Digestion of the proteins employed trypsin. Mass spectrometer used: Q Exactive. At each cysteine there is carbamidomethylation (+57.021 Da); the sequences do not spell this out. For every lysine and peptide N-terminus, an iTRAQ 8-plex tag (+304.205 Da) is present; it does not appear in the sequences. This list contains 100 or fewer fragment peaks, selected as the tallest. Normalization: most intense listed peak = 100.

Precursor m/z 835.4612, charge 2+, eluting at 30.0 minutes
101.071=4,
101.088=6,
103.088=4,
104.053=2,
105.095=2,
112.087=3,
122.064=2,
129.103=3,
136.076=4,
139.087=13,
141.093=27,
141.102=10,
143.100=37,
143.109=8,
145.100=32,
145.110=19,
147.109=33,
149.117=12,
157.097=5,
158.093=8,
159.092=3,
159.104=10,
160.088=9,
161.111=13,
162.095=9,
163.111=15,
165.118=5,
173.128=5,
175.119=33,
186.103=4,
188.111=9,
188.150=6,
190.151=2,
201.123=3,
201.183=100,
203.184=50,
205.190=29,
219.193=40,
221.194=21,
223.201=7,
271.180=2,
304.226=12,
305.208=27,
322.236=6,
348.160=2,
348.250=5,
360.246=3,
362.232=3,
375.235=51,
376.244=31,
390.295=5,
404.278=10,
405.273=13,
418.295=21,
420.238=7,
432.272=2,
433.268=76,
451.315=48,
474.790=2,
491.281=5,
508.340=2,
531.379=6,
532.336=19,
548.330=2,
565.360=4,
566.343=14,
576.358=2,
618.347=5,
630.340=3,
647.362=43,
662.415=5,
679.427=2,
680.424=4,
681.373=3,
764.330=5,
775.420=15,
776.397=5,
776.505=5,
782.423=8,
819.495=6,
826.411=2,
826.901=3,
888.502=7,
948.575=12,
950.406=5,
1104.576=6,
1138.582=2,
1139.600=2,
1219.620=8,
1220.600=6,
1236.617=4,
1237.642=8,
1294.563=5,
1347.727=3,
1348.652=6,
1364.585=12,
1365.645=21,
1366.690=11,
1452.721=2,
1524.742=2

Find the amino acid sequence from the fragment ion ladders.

The precursor appears at m/z 835.4612 with charge 2+; its neutral mass is 1668.908 Da.

The y-ion series, read from the C-terminus, with a start of 19.018 (water plus a proton):
y1 451.315: +432.297 = K(+304.21)
y2 566.343: +115.028 = D
y3 681.373: +115.030 = possibly D
y ion 1138.582: +457.209 = a gap (residues unknown)
y ion 1237.642: +99.060 = V
The whole peptide (MH+) lies 432.27 above the last y ion, matching Q with the terminal +304.21

Take a proton (1.007) as the start and read the b series from the N-terminus:
b1 433.268: +432.261 = Q with the terminal +304.21
b2 532.336: +99.068 = V
b3 647.362: +115.026 = D
b4 775.420: +128.058 = Q
b5 888.502: +113.082 = L/I
b7 1104.576: +216.074 = maybe D + T, or E + S; order not shown
Remaining mass between the last b ion and MH+ - H2O: 547.33 = maybe D + K(+304.21); order not shown

The complement of y 681.373 lies 101.05 from b 888.502: T

From these steps alone: QVDQLT[gap 115.030]DK. Each L may be isoleucine.

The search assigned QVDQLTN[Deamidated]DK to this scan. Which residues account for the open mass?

- N[Deamidated]: calculated 115.027, observed 115.030
Calculated mass 1668.914 Da; observed 1668.908 Da.

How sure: very high, 99%
Annotated peaks:
m/z 101.071: Q immonium
m/z 305.208: tag ion
m/z 405.273: a1
m/z 433.268: b1
m/z 451.315: y1
m/z 532.336: b2
m/z 548.330: y2-H2O
m/z 566.343: y2
m/z 630.340: b3-NH3
m/z 647.362: b3
m/z 681.373: y3
m/z 775.420: b4
m/z 888.502: b5
m/z 1104.576: b7
m/z 1138.582: y7
m/z 1237.642: y8